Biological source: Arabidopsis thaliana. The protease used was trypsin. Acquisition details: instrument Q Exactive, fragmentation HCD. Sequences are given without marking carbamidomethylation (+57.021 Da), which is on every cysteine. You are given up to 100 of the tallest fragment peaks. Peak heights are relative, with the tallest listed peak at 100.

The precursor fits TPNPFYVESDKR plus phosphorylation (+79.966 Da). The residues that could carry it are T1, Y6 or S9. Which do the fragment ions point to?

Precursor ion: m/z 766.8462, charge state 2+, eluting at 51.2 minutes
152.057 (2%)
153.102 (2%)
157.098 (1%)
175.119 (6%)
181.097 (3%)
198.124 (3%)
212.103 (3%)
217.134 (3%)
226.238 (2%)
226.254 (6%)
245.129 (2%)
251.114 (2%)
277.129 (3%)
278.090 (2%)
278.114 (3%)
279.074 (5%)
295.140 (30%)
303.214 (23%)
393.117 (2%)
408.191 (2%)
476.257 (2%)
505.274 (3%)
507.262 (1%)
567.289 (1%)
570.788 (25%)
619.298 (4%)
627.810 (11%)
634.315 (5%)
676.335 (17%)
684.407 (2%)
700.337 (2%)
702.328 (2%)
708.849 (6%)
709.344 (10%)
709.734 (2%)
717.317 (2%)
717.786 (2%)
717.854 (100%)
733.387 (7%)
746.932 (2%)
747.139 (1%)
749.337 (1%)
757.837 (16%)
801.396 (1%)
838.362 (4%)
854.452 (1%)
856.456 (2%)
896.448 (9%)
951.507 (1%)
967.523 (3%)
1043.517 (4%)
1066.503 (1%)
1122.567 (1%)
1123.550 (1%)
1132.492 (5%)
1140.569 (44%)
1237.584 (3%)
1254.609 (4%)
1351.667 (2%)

For y9++ at 570.788, y11++ at 676.335 and y9+ at 1140.569, T1 gives a match and placement on Y6 gives none. Compatible with y9++ at 570.788, y11++ at 676.335 and y9+ at 1140.569: T1. Not compatible: S9. Answer: T1 (T(ph)PNPFYVESDKR).

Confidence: very strong, 99%
Annotation: [(175.119, "y1+"), (181.097, "b2-H3PO4+"), (212.103, "int PN"), (217.134, "int PF-CO"), (245.129, "int PF"), (279.074, "b2+"), (295.140, "b3-H3PO4+"), (303.214, "y2+"), (393.117, "b3+"), (408.191, "int PFY"), (505.274, "y4+"), (507.262, "int PFYV"), (570.788, "y9++"), (619.298, "y10-NH3++"), (627.810, "y10++"), (634.315, "y5+"), (676.335, "y11++"), (702.328, "b6-H3PO4+"), (717.854, "precursor-H3PO4++"), (733.387, "y6+"), (757.837, "precursor-H2O++"), (801.396, "b7-H3PO4+"), (896.448, "y7+"), (1043.517, "y8+"), (1122.567, "y9-H2O+"), (1123.550, "y9-NH3+"), (1132.492, "b10-H3PO4+"), (1140.569, "y9+"), (1237.584, "y10-NH3+"), (1254.609, "y10+"), (1351.667, "y11+")]